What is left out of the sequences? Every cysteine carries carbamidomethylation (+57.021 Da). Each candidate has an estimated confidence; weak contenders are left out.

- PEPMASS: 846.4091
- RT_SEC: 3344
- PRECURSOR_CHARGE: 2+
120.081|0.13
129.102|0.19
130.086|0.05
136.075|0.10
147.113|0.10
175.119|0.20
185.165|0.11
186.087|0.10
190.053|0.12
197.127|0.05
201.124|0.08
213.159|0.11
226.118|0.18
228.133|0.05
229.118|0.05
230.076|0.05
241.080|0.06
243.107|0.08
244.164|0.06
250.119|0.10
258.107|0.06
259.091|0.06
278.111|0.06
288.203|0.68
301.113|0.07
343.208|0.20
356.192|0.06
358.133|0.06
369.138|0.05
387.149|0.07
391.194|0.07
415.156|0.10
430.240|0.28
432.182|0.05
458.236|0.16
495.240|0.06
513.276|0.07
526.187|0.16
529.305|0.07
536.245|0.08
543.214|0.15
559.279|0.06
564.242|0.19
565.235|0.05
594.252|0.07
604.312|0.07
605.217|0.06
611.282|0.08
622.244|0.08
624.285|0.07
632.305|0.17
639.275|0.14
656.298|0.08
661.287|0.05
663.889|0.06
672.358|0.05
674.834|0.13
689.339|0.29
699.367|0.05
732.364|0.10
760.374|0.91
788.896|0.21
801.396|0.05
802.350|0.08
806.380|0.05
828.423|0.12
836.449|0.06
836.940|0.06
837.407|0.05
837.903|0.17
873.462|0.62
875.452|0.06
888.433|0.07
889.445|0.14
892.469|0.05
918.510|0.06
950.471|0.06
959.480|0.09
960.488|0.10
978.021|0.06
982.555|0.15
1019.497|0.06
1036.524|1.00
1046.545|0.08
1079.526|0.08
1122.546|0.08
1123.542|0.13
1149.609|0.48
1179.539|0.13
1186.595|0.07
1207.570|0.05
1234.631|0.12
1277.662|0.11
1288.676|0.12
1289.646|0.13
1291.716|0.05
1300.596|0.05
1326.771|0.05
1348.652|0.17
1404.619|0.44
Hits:
- ANDNQLYIACVSPAR | firm
PTMs: only the fixed ones
Molecular formula: C71H114N22O24S
Calculated mass: 1690.8097 Da
Matched intensity: 43%
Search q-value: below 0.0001
Organism: Nasonia vitripennis
Neutral mass: 1690.804 Da
Stretches of unproven order: A1-N2, P13-A14
Ion assignments:
  136.08 imm(Y)
  175.12 y1
  186.09 b2
  230.08 int ND
  243.11 int NQ
  301.11 b3
  343.21 y3
  356.19 int NQL
  358.13 int DNQ
  415.16 b4
  430.24 y4
  526.19 b5-NH3
  529.31 y5
  543.21 b5
  639.28 b6-NH3
  656.30 b6
  689.34 y6
  760.37 y7
  837.41 p-H2O^2
  837.90 p-NH3^2
  873.46 y8
  1019.50 y9-NH3
  1036.52 y9
  1149.61 y10
  1277.66 y11

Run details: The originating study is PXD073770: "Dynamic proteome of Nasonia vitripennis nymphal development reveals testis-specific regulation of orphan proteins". Sample species: Nasonia vitripennis. Peptides were produced with trypsin as the protease. The instrument used was Q Exactive HF.